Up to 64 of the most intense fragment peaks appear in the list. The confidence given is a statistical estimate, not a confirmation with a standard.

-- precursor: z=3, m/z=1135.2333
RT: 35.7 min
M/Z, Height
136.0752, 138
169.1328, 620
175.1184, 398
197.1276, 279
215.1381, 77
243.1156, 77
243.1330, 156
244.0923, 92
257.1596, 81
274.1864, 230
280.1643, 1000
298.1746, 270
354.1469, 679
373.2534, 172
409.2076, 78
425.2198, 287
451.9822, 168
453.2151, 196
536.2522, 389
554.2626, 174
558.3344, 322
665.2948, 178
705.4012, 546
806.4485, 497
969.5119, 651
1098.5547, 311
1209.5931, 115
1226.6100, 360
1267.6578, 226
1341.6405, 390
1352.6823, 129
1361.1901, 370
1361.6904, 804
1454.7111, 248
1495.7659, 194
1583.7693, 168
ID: C(pyrocam)LPVTEPENGRLISSALELDQEYTFGQVVR
Probability: 0.70
Precursor neutral mass: 3402.678 Da
Peaks accounted for: 136.08 -> Y immonium, 169.13 -> int PV-CO, 175.12 -> y1, 197.13 -> int PV, 215.14 -> int LE-CO, 243.13 -> int LE, 244.09 -> int EN, 257.16 -> y2-NH3, 274.19 -> y2, 280.16 -> int PVT-H2O, 298.17 -> int PVT, 354.15 -> b3, 373.25 -> y3, 425.22 -> a4, 453.22 -> b4, 536.25 -> b5-H2O, 554.26 -> b5, 558.33 -> y5, 665.29 -> b6-H2O, 705.40 -> y6, 806.45 -> y7, 969.51 -> y8, 1098.55 -> y9, 1209.59 -> y10-NH3, 1226.61 -> y10, 1341.64 -> y11, 1352.68 -> y24-NH3 2+, 1361.19 -> y24 2+, 1361.69 -> y24 2+ iso1, 1454.71 -> y12, 1583.77 -> y13

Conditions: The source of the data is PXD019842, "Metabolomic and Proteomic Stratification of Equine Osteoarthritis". In terms of species, the sample is from Equus caballus. Recorded for this sample: material: synovial fluid; extract: ProteoMiner depleted. The peptides result from digestion with trypsin. The instrument in this experiment was Q Exactive.